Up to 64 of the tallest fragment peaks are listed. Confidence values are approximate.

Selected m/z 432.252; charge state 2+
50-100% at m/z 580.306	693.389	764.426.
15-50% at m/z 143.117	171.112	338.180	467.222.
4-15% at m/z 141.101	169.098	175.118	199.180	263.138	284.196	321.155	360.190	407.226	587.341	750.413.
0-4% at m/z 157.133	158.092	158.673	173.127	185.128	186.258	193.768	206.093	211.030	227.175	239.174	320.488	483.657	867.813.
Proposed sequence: VALIEYR (confidence 99%)
Theoretical neutral mass: 862.4913 Da
Matched intensity: 85%
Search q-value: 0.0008
Observed mass: 862.489 Da
Order not fixed by the main ion series: none
Identified fragments: 143.117: a2; 157.133: AL-CO internal; 158.092: y1-NH3; 171.112: b2; 175.118: y1; 185.128: AL internal; 199.180: LI-CO internal; 227.175: LI internal; 284.196: b3; 321.155: y2-NH3; 338.180: y2; 467.222: y3; 580.306: y4; 693.389: y5; 764.426: y6

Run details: Sample origin: Arabidopsis thaliana. The proteins underwent trypsin digestion.